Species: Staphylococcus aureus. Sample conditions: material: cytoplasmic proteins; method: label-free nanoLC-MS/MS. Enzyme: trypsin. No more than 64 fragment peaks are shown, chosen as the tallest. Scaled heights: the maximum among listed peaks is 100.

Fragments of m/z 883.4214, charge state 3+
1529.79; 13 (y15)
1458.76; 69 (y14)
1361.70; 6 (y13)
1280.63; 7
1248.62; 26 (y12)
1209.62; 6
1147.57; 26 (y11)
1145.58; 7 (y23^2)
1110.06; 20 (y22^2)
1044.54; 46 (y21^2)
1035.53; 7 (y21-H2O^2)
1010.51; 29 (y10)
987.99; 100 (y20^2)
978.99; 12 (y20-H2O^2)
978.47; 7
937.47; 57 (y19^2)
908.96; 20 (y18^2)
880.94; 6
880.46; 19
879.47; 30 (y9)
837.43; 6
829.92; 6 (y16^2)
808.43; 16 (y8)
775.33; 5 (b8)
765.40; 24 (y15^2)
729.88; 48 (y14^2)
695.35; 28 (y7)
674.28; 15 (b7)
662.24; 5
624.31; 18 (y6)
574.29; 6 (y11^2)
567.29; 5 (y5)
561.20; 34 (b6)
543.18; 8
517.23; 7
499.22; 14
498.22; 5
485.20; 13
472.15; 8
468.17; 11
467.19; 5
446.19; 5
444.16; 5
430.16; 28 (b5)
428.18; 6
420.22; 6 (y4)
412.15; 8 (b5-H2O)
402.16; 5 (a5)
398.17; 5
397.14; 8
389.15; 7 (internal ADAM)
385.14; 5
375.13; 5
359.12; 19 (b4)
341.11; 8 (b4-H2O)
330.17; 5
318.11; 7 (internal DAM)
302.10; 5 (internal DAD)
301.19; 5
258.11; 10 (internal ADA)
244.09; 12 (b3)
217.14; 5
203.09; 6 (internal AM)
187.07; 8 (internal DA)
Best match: GDADAMITGGTEAPITHMAIAGFSASR
Confidence: almost certain
Modifications: none
Calculated mass: 2647.2370 Da
Error: +2.0 ppm
Matched intensity: 82%
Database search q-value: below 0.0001
Order taken from the database: G1-A3, G10-T11, S24-R27